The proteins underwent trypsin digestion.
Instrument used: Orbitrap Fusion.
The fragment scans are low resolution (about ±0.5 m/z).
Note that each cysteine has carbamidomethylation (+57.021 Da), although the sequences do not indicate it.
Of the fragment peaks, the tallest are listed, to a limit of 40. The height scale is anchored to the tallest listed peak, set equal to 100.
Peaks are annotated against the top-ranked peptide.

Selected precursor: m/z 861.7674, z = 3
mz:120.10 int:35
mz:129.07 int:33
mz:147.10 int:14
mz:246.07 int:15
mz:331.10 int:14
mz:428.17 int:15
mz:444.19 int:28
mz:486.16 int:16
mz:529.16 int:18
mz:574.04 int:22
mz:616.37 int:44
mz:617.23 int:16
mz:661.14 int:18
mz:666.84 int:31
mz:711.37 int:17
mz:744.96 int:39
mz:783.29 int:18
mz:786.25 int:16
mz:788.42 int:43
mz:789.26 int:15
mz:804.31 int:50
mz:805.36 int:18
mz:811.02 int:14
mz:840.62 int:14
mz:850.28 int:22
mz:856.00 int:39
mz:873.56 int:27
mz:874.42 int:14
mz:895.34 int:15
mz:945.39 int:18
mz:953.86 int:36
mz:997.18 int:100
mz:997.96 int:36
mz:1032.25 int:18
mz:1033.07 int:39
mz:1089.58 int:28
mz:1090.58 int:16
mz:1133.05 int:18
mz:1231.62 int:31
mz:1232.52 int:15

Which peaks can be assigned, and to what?
997.18: y20 2+ | 804.31: y8 | 616.37: y12 2+ | 788.42: y16 2+ | 744.96: y15 2+ | 856.00: precursor-H2O 3+ | 953.86: y19 2+ | 120.10: immonium F | 129.07: y1-H2O | 666.84: y13 2+ | 1231.62: y12 | 1089.58: y22 2+ | 873.56: y18 2+ | 1133.05: y23 2+ | 805.36: y8 iso1 | 661.14: b7-NH3 | 246.07: y2 | 895.34: b9 | 1232.52: y12 iso1 | 147.10: y1

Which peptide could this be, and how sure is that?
{"FGNSNASCGLSGVTPTTKPSAGVFVK": "very strong"}

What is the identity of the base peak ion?
Identity of m/z 997.18: y20 2+ - the last 20 residues (SCGLSGVTPTTKPSAGVFVK), charge 2+.

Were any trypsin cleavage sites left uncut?
None were missed.

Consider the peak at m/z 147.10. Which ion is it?
The peak at m/z 147.10 is y1: the last residue (K), charge 1+.